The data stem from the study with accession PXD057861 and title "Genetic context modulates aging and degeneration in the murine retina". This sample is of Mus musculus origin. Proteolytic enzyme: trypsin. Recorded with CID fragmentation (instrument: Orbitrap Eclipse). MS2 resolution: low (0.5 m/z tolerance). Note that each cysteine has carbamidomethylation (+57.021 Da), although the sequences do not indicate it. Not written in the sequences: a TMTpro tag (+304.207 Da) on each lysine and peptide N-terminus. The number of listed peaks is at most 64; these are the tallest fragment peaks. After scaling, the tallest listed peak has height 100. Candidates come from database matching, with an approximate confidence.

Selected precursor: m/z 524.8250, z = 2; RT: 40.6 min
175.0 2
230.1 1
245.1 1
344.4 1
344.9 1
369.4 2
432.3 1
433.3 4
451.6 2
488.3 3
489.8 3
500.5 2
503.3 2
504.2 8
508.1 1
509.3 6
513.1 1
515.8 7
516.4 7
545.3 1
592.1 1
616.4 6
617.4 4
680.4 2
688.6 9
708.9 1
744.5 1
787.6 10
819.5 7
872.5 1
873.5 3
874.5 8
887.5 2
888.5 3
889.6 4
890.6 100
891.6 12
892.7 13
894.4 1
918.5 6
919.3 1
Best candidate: QALAVSR (confidence 99%)
Mods: only the fixed ones
Calculated monoisotopic mass: 1047.6361 Da
Share of listed intensity explained: 22%
Bond coverage: 6 of 6
Protein: V-type proton ATPase subunit B, brain isoform (Atp6v1b2, P62814)
Peptide ends: one end was not made by the enzyme
Residues whose order the peaks leave open: none
Assigned peaks:
175.0 2 ?
230.1 1 ?
245.1 1 ?
344.4 1 ?
344.9 1 ?
369.4 2 ?
432.3 1 ?
433.3 4 b1
451.6 2 ?
488.3 3 ?
489.8 3 ?
500.5 2 ?
503.3 2 ?
504.2 8 b2
508.1 1 ?
509.3 6 ?
513.1 1 ?
515.8 7 parent-H2O++
516.4 7 ?
545.3 1 ?
592.1 1 ?
616.4 6 y6
617.4 4 b3
680.4 2 ?
688.6 9 b4
708.9 1 ?
744.5 1 ?
787.6 10 b5
819.5 7 ?
872.5 1 ?
873.5 3 ?
874.5 8 b6
887.5 2 ?
888.5 3 ?
889.6 4 ?
890.6 100 ?
891.6 12 ?
892.7 13 ?
894.4 1 ?
918.5 6 ?
919.3 1 ?